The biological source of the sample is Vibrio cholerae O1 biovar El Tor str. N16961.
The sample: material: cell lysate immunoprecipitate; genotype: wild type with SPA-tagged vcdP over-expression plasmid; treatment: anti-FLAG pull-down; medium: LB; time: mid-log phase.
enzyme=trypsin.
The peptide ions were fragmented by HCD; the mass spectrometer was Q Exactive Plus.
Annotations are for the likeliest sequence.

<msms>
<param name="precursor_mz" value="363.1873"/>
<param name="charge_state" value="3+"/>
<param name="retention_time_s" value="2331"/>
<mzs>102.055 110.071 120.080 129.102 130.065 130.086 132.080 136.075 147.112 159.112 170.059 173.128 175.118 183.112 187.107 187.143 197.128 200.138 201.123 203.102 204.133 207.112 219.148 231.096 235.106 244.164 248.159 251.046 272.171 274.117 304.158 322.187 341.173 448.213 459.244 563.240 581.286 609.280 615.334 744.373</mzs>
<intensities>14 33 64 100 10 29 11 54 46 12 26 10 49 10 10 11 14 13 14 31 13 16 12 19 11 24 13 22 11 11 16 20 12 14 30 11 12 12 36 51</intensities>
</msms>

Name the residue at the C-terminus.
Arginine (R)

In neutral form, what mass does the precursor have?
1086.540 Da, calculated as (m/z − 1.00728) × 3.

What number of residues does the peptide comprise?
It contains 9 residues.

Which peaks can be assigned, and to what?
102.055 -> imm E, 110.071 -> imm H, 120.080 -> imm F, 175.118 -> y1, 187.143 -> a2, 197.128 -> b2-H2O, 322.187 -> y2, 448.213 -> b8-H2O++, 459.244 -> y3, 615.334 -> y5, 744.373 -> y6

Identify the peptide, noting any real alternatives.
  ITEEGVHFR (high, 99%)

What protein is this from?
Queuine tRNA-ribosyltransferase (tgt, Q9KTY9), residues 106 to 114.

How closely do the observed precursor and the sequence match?
Compared with the calculated m/z (363.1892), the error amounts to -5.3 ppm.